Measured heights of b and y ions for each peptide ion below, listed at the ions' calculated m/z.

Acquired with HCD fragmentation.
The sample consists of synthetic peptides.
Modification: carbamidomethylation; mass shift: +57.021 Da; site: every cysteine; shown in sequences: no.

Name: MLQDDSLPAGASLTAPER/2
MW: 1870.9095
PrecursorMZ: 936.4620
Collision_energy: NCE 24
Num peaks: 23
245.132 1 b2
373.190 4 b3
401.214 13 y3
472.251 6 y4
488.217 2 b4
535.285 2 y11^2
573.299 5 y5
603.244 4 b5
686.383 2 y6
690.276 6 b6
773.415 5 y7
803.360 8 b7
814.400 4 y16^2
844.452 2 y8
901.474 7 y9
972.511 4 y10
1069.564 100 y11
1182.648 7 y12
1269.680 7 y13
1384.707 4 y14
1471.710 2 b15
1499.734 7 y15
1627.792 1 y16

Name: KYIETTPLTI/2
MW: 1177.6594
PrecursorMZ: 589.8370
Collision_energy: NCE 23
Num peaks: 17
132.102 29 y1
233.150 81 y2
292.166 2 b2
405.250 8 b3
417.224 10 b7^2
443.286 33 y4
473.766 6 b8^2
524.290 52 b9^2
534.292 7 b4
544.334 8 y5
635.340 9 b5
645.382 2 y6
736.388 48 b6
774.424 2 y7
833.440 3 b7
946.524 100 b8
1047.572 40 b9

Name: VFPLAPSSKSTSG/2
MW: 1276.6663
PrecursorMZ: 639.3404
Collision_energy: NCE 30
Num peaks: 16
163.071 3 y2
247.144 15 b2
344.197 6 b3
375.685 5 y8^2
411.204 5 y9^2
457.281 3 b4
479.246 2 y5
516.272 100 y11^2
528.318 9 b5
566.278 3 y6
589.806 6 y12^2
653.310 3 y7
750.363 97 y8
821.400 45 y9
934.484 8 y10
1031.537 28 y11